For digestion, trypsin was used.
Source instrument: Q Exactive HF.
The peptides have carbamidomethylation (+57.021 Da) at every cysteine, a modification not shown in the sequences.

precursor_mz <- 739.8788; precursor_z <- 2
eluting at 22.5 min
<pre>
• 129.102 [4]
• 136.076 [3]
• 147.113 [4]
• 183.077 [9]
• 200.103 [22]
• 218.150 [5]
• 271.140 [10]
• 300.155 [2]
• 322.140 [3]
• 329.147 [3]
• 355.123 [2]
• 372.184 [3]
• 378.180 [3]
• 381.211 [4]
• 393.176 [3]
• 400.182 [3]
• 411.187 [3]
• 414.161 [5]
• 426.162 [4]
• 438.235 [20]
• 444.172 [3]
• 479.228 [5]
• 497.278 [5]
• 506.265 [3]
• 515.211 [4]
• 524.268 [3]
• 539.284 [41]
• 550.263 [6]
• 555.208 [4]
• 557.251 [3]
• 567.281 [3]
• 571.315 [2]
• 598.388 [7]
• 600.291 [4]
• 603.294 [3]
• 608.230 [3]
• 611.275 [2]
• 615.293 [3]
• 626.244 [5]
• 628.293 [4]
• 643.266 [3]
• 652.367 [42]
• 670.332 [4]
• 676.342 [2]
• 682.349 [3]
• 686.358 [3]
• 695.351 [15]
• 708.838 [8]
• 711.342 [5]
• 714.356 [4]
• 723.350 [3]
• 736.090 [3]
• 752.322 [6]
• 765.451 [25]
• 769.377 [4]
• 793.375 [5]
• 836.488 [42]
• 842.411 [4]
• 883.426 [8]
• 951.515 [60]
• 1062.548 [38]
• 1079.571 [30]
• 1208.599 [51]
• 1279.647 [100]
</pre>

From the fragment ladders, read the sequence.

With m/z 739.8788 and charge 2+, the precursor has a neutral mass of 1477.743 Da.

y series, C-terminal residue first, counted from water plus a proton (19.018):
y1 147.113: +128.095 = K
y2 218.150: +71.037 = A
y3 381.211: +163.061 = Y
y4 438.235: +57.024 = G
y5 539.284: +101.049 = T
y6 652.367: +113.083 = L/I
y7 765.451: +113.084 = L/I
y8 836.488: +71.037 = A
y9 951.515: +115.027 = D
y10 1079.571: +128.056 = Q
y12 1279.647: +200.076 = possibly A + E (order not shown)
Delta mass, final y ion to intact peptide (MH+): 199.10 = possibly A + Q (order not shown)

b ladder from the N-terminus, baseline proton = 1.007:
b2 200.103: +199.096 = possibly A + Q (order not shown)
b3 271.140: +71.037 = A
b4 400.182: +129.042 = E
b6 643.266: +243.084 = possibly D + Q, or E + N, or G + W (order not shown)

What the steps support is [199.096 Da]AEQDALLTGYAK; they leave the rest open. L stands for leucine or isoleucine, which have the same mass.

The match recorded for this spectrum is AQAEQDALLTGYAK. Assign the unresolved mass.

AQ accounts for the 199.096 gap (calc. 199.096).
Whole peptide: calculated 1477.741 Da, measured 1477.743.

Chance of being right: 99%
Peaks accounted for: y1 (147.113), y2 (218.150), y3 (381.211), y4 (438.235), y5 (539.284), y6 (652.367), y7 (765.451), y8 (836.488), y9 (951.515), y10 (1079.571), y12 (1279.647), b2 (200.103), b3 (271.140), b4 (400.182), b6 (643.266), y1-H2O (129.102), y10-NH3 (1062.548), y13-H2O++ (695.351), b2-NH3 (183.077), b6-NH3 (626.244), int(DAL) (300.155), int(TGY) (322.140), int(QAE) (329.147), int(TGYA) (393.176), int(AEQD) (444.172), imm(Y) (136.076)